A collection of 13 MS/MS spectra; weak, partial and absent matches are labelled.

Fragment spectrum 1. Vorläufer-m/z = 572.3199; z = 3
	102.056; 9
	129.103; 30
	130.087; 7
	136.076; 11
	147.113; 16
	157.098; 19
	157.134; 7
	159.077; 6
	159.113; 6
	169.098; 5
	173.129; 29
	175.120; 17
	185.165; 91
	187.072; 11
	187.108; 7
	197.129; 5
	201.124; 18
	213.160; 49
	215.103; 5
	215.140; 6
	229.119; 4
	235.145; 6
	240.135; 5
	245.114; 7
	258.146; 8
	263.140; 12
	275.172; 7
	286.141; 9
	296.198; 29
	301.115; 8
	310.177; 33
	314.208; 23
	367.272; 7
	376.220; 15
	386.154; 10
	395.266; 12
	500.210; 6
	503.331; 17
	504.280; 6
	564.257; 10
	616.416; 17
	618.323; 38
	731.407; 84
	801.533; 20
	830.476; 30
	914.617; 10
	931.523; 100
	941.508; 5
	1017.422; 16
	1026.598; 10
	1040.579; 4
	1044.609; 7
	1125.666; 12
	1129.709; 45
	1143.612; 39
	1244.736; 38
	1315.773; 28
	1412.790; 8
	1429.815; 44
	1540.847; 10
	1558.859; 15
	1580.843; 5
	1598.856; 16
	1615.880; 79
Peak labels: nothing assigned
Candidates: none found

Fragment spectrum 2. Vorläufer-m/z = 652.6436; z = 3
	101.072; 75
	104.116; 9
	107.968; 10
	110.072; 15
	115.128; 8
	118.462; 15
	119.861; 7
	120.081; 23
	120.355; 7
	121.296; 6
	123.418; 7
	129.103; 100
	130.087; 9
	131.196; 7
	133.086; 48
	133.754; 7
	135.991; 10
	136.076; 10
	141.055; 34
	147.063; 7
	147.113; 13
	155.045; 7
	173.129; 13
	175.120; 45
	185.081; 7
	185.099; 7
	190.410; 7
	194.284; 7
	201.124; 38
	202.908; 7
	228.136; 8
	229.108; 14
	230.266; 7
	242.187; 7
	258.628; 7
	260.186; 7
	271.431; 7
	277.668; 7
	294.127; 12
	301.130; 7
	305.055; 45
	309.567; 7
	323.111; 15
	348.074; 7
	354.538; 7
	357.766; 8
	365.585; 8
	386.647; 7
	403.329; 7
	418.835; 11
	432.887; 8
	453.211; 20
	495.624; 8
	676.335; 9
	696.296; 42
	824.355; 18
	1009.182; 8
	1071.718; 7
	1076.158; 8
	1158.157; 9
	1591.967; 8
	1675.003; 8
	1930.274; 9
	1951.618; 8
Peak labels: 175.120 is y1, 453.211 is y3, 696.296 is y5, 824.355 is y6, 676.335 is b6, 101.072 is Q immonium, 136.076 is Y immonium
Candidates:
1. KSSEMLQQSLQQDYDR, probability 0.80

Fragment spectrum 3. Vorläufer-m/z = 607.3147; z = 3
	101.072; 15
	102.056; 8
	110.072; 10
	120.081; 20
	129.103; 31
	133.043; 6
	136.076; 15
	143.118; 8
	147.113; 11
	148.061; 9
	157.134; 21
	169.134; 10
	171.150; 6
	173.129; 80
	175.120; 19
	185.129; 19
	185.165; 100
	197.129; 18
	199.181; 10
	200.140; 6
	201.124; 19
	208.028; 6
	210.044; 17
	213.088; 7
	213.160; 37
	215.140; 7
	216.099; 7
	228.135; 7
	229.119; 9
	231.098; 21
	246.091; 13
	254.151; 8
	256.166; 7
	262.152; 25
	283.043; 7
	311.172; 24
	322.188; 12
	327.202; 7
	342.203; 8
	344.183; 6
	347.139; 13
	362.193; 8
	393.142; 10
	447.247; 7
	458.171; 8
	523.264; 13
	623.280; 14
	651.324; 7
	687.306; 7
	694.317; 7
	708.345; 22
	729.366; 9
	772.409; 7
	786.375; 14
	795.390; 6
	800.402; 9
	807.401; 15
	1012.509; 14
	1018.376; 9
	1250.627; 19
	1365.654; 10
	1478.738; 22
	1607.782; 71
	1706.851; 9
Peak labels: 175.120 is y1, 262.152 is y2, 1250.627 is y10, 1365.654 is y11, 1478.738 is y12, 1607.782 is y13, 1706.851 is y14, 213.160 is b2, 342.203 is b3, 795.390 is y13-H2O^2, 185.165 is a2, 101.072 is Q immonium, 102.056 is E immonium, 120.081 is F immonium
Candidates:
1. LVEIDNGKQREFESR, probability 0.85
PTMs: none
Calculated monoisotopic mass: 1818.9224 Da

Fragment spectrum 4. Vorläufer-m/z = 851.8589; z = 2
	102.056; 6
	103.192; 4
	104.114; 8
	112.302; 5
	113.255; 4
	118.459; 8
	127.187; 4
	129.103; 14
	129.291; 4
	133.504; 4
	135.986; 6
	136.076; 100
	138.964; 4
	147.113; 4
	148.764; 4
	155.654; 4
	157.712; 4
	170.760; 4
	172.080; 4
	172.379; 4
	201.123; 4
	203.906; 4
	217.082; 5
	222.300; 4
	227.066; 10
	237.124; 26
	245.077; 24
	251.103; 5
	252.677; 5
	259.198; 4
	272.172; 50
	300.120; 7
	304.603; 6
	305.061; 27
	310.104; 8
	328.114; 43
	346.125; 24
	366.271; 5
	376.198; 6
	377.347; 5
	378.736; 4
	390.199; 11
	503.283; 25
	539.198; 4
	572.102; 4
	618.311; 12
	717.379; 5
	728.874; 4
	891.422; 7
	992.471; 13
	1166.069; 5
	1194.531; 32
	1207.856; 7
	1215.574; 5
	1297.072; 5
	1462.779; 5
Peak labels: nothing assigned
Candidates: not identified

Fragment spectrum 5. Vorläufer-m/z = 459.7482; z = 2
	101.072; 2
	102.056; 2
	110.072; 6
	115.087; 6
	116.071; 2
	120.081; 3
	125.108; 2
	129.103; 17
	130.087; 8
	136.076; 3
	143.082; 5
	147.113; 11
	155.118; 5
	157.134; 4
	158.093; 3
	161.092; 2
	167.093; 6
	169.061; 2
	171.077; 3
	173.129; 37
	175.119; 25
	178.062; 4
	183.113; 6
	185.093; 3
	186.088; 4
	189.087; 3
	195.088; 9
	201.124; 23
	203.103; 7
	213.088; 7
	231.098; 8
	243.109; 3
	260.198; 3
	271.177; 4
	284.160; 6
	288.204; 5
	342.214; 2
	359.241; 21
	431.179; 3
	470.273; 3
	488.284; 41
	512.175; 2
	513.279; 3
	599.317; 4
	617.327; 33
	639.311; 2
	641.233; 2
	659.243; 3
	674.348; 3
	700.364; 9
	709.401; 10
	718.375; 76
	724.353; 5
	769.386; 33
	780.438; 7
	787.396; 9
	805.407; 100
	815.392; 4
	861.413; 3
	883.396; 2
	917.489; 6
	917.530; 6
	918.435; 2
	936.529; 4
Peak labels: 175.119 is y1, 288.204 is y2, 359.241 is y3, 488.284 is y4, 617.327 is y5, 718.375 is y6, 805.407 is y7, 201.124 is b2, 158.093 is y1-NH3, 271.177 is y2-NH3, 342.214 is y3-NH3, 470.273 is y4-H2O, 599.317 is y5-H2O, 700.364 is y6-H2O, 787.396 is y7-H2O, 183.113 is b2-H2O, 284.160 is b3-H2O, 173.129 is a2, 161.092 is int. ST-CO, 171.077 is int. ST-H2O, 189.087 is int. ST, 203.103 is int. TE-CO, 213.088 is int. TE-H2O, 231.098 is int. TE, 431.179 is int. TEEA, 102.056 is E immonium
Candidates:
1. ISTEEAIR, probability 0.99
PTMs: none
Calculated monoisotopic mass: 917.4818 Da

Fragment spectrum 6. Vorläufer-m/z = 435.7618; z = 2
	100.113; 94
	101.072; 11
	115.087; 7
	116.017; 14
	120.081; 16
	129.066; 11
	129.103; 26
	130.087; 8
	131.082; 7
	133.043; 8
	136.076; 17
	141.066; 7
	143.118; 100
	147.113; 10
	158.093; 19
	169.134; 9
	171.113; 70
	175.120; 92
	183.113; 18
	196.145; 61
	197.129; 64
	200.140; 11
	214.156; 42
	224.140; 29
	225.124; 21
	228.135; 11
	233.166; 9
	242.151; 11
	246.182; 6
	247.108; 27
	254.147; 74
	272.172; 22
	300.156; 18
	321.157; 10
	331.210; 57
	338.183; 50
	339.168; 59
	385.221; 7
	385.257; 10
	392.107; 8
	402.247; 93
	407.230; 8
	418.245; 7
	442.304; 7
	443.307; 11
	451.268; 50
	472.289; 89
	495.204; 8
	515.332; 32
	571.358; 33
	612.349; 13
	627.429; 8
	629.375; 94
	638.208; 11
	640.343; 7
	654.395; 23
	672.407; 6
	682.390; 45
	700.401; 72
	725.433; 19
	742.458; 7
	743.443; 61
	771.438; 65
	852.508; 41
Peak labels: 175.120 is y1, 331.210 is y3, 402.247 is y4, 515.332 is y5, 629.375 is y6, 742.458 is y7, 242.151 is b2, 158.093 is y1-NH3, 385.221 is y4-NH3, 612.349 is y6-NH3, 725.433 is y7-NH3, 224.140 is b2-H2O, 225.124 is b2-NH3, 338.183 is b3-H2O, 339.168 is b3-NH3, 451.268 is b4-H2O, 101.072 is a1, 214.156 is a2, 228.135 is int. AGV
Candidates:
1. QLNLAGVR, probability 0.98
PTMs: none
Calculated monoisotopic mass: 869.5083 Da

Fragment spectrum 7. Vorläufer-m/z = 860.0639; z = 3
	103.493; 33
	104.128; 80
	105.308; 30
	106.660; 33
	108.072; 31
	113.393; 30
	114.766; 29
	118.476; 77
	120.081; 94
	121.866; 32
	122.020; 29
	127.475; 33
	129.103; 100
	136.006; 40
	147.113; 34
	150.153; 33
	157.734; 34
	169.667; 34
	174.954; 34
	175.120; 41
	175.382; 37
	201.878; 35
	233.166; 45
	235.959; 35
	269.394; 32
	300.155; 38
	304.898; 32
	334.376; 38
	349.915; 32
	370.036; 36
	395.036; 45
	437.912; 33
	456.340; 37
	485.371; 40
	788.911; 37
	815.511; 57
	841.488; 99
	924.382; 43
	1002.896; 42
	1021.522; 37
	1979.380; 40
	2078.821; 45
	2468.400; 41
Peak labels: nothing assigned
Candidates: none found

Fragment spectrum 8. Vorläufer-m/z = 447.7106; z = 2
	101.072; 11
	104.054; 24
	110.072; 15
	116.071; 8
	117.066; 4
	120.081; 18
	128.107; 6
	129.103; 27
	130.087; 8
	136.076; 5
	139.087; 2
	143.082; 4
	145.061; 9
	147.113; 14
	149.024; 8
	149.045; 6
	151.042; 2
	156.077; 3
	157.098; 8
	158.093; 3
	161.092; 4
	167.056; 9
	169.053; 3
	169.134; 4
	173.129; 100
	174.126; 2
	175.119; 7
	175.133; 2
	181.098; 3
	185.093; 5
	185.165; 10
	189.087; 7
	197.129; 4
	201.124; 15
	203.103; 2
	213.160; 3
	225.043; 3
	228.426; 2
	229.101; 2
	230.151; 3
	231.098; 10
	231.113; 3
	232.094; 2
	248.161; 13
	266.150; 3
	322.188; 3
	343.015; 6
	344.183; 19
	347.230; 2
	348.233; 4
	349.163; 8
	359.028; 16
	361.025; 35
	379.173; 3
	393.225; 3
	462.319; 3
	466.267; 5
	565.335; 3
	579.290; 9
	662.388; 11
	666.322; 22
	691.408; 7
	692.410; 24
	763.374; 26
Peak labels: 175.119 is y1, 393.225 is y3, 579.290 is y5, 666.322 is y6, 763.374 is y7, 229.101 is b2, 158.093 is y1-NH3, 104.054 is M immonium, 120.081 is F immonium
Candidates:
1. MPSGEFAR, probability 0.75

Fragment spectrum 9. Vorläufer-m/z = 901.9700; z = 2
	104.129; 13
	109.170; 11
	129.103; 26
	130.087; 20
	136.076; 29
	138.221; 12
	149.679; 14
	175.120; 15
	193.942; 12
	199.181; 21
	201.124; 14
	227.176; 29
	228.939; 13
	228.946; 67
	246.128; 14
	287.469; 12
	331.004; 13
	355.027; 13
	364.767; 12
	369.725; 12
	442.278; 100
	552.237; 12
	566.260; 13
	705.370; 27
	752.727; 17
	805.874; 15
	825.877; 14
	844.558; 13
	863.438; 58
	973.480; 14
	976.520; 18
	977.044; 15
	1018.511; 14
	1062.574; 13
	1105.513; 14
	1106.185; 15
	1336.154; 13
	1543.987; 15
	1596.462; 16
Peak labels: nothing assigned
Candidates: not identified

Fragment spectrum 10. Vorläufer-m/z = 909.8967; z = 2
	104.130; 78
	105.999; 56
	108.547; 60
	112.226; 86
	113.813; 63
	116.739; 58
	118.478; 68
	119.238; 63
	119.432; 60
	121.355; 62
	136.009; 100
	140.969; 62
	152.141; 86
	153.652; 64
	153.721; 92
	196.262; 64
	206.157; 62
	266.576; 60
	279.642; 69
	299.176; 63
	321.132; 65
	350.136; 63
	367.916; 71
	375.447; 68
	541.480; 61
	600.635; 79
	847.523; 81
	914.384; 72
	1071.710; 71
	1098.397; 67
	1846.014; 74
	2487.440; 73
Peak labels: nothing assigned
Candidates: unknown

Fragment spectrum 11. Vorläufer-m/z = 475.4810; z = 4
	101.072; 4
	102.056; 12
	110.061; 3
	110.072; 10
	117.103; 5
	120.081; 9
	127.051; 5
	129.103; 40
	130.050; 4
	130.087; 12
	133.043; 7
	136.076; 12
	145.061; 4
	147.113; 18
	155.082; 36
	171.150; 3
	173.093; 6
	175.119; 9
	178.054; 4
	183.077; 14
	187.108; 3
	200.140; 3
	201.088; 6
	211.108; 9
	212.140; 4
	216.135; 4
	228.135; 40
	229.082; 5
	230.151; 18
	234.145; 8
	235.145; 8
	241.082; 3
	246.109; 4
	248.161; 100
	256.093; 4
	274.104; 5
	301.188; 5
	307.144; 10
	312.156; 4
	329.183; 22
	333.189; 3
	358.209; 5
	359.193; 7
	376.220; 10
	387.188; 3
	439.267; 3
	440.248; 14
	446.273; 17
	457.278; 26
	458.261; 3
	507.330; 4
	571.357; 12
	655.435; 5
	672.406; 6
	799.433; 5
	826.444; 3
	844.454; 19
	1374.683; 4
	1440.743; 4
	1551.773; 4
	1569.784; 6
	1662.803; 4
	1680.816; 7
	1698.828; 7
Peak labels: 147.113 is y1, 307.144 is y2, 1440.743 is y12, 1569.784 is y13, 1698.828 is y14, 201.088 is b2, 129.103 is y1-H2O, 130.087 is y1-NH3, 1551.773 is y13-H2O, 1680.816 is y14-H2O, 183.077 is b2-H2O, 102.056 is a1, 173.093 is a2, 133.043 is C(cam) immonium
Candidates:
1. EAEEENRDRIPGPVC(+57.02)K, probability 0.90
PTMs: carbamidomethylation on C15
Calculated monoisotopic mass: 1897.8952 Da

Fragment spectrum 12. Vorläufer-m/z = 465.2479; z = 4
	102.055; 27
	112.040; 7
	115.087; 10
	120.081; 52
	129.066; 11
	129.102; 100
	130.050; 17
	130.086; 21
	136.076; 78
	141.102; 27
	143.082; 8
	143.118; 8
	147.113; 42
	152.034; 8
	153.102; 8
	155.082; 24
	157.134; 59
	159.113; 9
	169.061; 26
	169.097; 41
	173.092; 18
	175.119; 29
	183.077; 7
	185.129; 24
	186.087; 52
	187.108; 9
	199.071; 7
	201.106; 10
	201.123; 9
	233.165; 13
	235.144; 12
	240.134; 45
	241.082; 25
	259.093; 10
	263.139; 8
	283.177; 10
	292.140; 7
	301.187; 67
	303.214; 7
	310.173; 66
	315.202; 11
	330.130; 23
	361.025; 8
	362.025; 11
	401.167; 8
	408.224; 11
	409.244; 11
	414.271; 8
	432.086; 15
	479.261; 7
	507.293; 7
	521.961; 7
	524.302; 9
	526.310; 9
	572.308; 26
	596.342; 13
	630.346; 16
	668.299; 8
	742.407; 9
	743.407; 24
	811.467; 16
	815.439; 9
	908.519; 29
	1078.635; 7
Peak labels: 147.113 is y1, 315.202 is y3, 811.467 is y8, 908.519 is y9, 130.050 is b1, 259.093 is b2, 330.130 is b3, 401.167 is b4, 129.102 is y1-H2O, 130.086 is y1-NH3, 201.123 is y2-NH3, 241.082 is b2-H2O, 102.055 is a1
Candidates:
1. (+42.01)-SEAAPAAPAAAPPAEKAPAK, probability 0.90
PTMs: acetylation on the N-terminus
Calculated monoisotopic mass: 1856.9632 Da

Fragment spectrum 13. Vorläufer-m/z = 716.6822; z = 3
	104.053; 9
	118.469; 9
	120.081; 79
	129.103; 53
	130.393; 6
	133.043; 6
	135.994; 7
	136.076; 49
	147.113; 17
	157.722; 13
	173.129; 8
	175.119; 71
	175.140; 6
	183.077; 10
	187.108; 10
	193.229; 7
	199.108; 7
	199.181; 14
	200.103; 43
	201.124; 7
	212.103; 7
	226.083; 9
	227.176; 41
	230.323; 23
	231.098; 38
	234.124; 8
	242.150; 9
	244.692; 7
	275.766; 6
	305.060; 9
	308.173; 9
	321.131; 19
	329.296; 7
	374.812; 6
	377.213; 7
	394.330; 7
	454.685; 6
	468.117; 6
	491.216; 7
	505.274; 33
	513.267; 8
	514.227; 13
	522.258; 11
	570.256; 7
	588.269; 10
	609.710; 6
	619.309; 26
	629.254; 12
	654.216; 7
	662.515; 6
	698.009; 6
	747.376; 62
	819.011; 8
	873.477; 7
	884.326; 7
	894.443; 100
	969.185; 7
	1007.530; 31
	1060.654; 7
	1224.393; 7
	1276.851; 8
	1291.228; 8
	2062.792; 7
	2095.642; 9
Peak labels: 175.119 is y1, 377.213 is y3, 505.274 is y5, 747.376 is y7, 894.443 is y8, 1007.530 is y9, 200.103 is b2, 514.227 is b5, 629.254 is b6, 183.077 is b2-NH3, 199.108 is int. PT, 513.267 is int. PTTNV, 120.081 is F immonium
Candidates:
1. AQENADPTTNVLFNQGATTR, probability 0.90
PTMs: none
Calculated monoisotopic mass: 2147.0243 Da

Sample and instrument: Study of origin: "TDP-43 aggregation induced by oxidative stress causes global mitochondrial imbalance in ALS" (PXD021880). Sample: Mus musculus. Proteolysis was carried out with trypsin. Spectra from Q Exactive HF. The peak lists were processed by MaxQuant, which moves fragments of known charge to their 1+ m/z.